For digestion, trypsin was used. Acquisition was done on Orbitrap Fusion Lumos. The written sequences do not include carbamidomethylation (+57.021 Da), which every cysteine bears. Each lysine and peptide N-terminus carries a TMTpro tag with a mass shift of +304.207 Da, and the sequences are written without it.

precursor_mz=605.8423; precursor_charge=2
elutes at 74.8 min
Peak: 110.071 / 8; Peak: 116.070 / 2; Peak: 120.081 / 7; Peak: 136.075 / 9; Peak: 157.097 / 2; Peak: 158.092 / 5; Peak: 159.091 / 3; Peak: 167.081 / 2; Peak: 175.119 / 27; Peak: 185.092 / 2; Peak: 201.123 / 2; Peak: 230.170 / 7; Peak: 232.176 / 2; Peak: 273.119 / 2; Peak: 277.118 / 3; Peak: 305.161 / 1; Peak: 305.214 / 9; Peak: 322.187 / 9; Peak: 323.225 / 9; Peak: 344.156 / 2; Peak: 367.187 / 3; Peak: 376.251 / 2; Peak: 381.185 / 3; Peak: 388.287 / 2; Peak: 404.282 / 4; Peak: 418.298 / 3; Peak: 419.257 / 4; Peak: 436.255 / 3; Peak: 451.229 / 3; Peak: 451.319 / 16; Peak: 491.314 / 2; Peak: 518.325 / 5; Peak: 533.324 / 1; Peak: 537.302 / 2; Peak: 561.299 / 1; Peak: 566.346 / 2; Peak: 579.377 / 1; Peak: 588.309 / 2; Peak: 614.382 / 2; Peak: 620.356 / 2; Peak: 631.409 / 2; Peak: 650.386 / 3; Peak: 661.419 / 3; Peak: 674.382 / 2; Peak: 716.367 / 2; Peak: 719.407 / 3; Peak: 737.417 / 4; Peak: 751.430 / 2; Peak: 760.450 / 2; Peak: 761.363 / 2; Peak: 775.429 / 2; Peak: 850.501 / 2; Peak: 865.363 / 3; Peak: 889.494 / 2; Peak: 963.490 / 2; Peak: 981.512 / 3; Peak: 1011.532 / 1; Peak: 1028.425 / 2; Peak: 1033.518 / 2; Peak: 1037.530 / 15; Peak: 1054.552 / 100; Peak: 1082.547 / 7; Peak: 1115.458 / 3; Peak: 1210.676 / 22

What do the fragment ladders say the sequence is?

The precursor is at m/z 605.8423, its charge is 2+, and its neutral mass is 1209.670 Da.

Starting from water plus a proton (19.018), the y series reads from the C-terminus:
y1 175.119: +156.101 = R
y ion 561.299: +386.180 = residues left unassigned
y ion 674.382: +113.083 = L/I
y ion 775.429: +101.047 = T
Gap between the last y ion and the whole peptide (MH+): 435.25 = M with the terminal +304.21

The b series is read from the N-terminus and starts from a proton (1.007):
b1 436.255: +435.248 = M with the terminal +304.21
b2 537.302: +101.047 = T
b3 650.386: +113.084 = L/I
b4 737.417: +87.031 = S
b5 850.501: +113.084 = L/I
Beyond the last b ion, up to the whole peptide (MH+, less water): 342.17 = perhaps R + W (order unknown)

Given the precursor mass, the b ion at 850.501 and the y ion at 175.119 break bonds that are 186.06 apart: perhaps W, or A + D, or E + G (order unknown)

Combined: MTLSL{186.06}R. These steps give only the mass of each gap. L = Leu or Ile.

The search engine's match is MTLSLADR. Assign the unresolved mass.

186.06 Da is AD, whose residues add up to 186.064.
Peptide mass: 1209.671 Da (calculated).

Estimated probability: 99%
What each peak is:
175.119  y1+
561.299  y5+
674.382  y6+
775.429  y7+
436.255  b1+
537.302  b2+
650.386  b3+
737.417  b4+
850.501  b5+
158.092  y1-NH3+
273.119  y2-NH3+
344.156  y3-NH3+
719.407  b4-H2O+
1210.676  precursor+
305.214  whole tag